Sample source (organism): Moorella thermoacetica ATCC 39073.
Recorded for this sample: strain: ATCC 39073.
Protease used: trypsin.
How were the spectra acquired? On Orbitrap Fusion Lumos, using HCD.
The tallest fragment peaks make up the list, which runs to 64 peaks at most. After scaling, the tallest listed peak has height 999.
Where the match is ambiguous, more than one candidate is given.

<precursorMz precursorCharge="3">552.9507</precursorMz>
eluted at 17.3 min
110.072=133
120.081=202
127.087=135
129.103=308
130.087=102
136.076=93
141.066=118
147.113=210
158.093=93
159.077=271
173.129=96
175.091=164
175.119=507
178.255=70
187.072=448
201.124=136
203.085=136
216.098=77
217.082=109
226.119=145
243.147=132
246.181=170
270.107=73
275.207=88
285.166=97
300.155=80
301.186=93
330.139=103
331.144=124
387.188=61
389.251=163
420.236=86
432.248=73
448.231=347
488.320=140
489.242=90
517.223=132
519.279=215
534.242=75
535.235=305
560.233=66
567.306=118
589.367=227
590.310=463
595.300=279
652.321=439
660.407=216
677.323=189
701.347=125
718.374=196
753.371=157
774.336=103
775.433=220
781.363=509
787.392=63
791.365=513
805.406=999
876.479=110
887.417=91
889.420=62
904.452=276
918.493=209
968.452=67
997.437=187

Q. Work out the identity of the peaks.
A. 781.363 = b6 | 652.321 = b5 | 448.231 = b3 | 129.103 = y1-H2O | 595.300 = b4 | 589.367 = y5 | 775.433 = y7 | 660.407 = y6 | 147.113 = y1 | 120.081 = Imm-F | 997.437 = b8 | 389.251 = y3 | 753.371 = a6 | 488.320 = y4 | 567.306 = a4 | 876.479 = y8 | 130.087 = y1-NH3 | 285.166 = b2 | 136.076 = Imm-Y | 275.207 = y2 | 420.236 = a3 | 387.188 = int DATV

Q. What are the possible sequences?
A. RQYFGETDATVNKK, 99%
Probably co-isolated: AMINSTNAER (2+, m/z 553.77): 175.119 = y1 | 203.085 = b2 | 489.242 = y4 | 677.323 = y6 | 791.365 = y7 | 904.452 = y8